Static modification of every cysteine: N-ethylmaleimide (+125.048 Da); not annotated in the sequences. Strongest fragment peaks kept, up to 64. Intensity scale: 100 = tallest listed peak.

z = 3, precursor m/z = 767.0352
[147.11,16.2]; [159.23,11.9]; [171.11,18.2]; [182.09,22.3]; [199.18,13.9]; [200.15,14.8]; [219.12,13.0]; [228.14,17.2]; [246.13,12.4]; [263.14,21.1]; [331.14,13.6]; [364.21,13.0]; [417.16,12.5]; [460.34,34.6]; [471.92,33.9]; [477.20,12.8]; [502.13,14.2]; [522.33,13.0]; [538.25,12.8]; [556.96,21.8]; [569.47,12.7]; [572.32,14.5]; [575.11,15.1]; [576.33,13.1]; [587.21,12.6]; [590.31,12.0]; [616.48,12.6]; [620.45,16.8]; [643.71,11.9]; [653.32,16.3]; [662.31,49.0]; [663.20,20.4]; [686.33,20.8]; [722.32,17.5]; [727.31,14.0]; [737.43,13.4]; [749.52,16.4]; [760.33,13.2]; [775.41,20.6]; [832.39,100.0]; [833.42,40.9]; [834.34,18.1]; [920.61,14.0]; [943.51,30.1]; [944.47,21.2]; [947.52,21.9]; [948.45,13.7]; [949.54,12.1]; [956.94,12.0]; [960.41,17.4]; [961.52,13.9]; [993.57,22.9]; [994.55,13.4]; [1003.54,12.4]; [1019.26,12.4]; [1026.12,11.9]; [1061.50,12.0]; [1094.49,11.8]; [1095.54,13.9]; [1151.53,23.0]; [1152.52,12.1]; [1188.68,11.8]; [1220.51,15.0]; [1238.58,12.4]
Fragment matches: 147.11 is y1+, 200.15 is y2-H2O+, 263.14 is b2+, 331.14 is y3+, 364.21 is b3+ or b6++, 460.34 is y4+, 477.20 is b4+, 572.32 is b5-H2O+, 575.11 is y11++ or y5+, 590.31 is b5+, 662.31 is y6+, 663.20 is y6+ isotope, 727.31 is b6+, 749.52 is y14-H2O++, 775.41 is y7+, 832.39 is y8+, 833.42 is y8+ isotope, 920.61 is b17++, 943.51 is y9-NH3+, 944.47 is y9-NH3+ isotope, 947.52 is b8+, 948.45 is b8+ isotope, 960.41 is y9+, 1019.26 is y19++, 1061.50 is y10+, 1094.49 is b9+, 1151.53 is b10+, 1152.52 is b10+ isotope, 1220.51 is b11-H2O+, 1238.58 is b11+
Matches:
1. DM[Oxidation]TLIHGYFGSTQGLSDELAK, confident, 99%
Chemical formula: C100H155N25O35S; Theoretical neutral mass: 2298.0838 Da; Cleavages seen: 15 of 20; Order taken from the database: D1-M2, T3-L4, G7-Y8, S16-D17, L19-A20

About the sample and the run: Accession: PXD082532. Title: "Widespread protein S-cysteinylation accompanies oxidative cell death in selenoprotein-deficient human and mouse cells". Species listed for the study: Homo sapiens and Mus musculus. The study asks whether disrupting selenocysteine metabolism upstream of GPX4 drives oxidative cell death, measuring protein S-cysteinylation. PSTK-knockout human HT-1080 cells and Txnrd1-knockout mouse Pfa1 cells were treated with or without buthionine sulfoximine to deplete glutathione, in the presence of liproxstatin-1, and cysteinylated, NEM-capped and unmodified cysteines were quantified in the same run. Recorded for this sample: extract: in-gel tryptic digest. Proteins were proteolysed with trypsin. Instrument: Orbitrap Fusion Lumos; fragmentation: HCD. Fragment masses are of low resolution, good to about 0.5 m/z.